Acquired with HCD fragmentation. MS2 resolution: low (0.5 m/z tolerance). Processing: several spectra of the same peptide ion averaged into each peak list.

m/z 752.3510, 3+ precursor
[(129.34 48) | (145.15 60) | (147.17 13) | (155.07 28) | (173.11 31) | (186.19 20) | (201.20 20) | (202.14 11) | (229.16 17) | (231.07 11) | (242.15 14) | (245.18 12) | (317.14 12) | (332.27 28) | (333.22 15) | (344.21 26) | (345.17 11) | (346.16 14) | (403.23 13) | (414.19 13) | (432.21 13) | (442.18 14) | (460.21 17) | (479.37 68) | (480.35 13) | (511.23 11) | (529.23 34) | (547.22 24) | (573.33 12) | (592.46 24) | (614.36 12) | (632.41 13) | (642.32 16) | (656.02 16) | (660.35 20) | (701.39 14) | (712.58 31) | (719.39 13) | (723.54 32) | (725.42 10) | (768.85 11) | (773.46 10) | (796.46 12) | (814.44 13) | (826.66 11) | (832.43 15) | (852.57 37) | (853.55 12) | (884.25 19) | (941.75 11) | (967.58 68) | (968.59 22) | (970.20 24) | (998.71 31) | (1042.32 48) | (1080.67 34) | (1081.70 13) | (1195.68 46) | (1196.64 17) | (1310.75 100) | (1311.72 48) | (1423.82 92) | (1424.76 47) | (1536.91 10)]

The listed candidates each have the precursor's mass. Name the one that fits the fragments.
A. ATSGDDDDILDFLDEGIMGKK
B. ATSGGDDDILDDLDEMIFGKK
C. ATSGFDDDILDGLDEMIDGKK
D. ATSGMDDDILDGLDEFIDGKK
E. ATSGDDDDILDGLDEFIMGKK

B: ATSGGDDDILDDLDEMIFGKK. Matched b and y fragment ions: 9 for A, 25 for B, 9 for C, 7 for D and 13 for E.

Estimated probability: 0.99
Interpreted peaks: 147.17 -> y1; 332.27 -> y3; 479.37 -> y4; 592.46 -> y5; 723.54 -> y6; 852.57 -> y7; 967.58 -> y8; 1080.67 -> y9; 1195.68 -> y10; 1310.75 -> y11; 656.02 -> y11 2+; 1423.82 -> y12; 712.58 -> y12 2+; 1536.91 -> y13; 768.85 -> y13 2+; 826.66 -> y14 2+; 884.25 -> y15 2+; 941.75 -> y16 2+; 970.20 -> y17 2+; 998.71 -> y18 2+; 1042.32 -> y19 2+; 173.11 -> b2; 317.14 -> b4; 245.18 -> b6 2+; 719.39 -> b8; 832.43 -> b9; 155.07 -> b2-H2O; 242.15 -> b3-H2O; 701.39 -> b8-H2O; 814.44 -> b9-H2O; 145.15 -> a2; 480.35 -> y4 isotope; 853.55 -> y7 isotope; 968.59 -> y8 isotope; 1081.70 -> y9 isotope; 1196.64 -> y10 isotope; 1311.72 -> y11 isotope; 1424.76 -> y12 isotope